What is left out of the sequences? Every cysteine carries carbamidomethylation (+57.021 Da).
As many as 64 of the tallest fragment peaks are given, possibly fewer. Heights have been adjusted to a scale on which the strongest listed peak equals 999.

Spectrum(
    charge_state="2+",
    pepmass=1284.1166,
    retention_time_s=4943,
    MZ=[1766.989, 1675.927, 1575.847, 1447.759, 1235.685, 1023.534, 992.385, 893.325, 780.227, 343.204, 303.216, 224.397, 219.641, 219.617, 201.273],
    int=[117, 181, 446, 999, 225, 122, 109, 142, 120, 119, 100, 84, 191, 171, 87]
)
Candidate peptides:
1. CEDCQSLVKPDIVFFGESLPAR (0.90)
Modifications: only the fixed ones; Monoisotopic mass: 2566.2196 Da; Mass error: -0.4 ppm; Intensity explained: 71%; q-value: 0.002; Measured neutral mass: 2566.219 Da; Order taken from the database: C1-S6, P10-D11, I12-V13, F14-L19, P20-R22
Interpreted peaks: y3 343.204; y9 1023.534; y11 1235.685; y13 1447.759; y14 1575.847; b6 780.227; b7 893.325; b8 992.385

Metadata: Derived from Homo sapiens. Cleavage enzyme: trypsin. These are HCD spectra acquired on Q Exactive HF.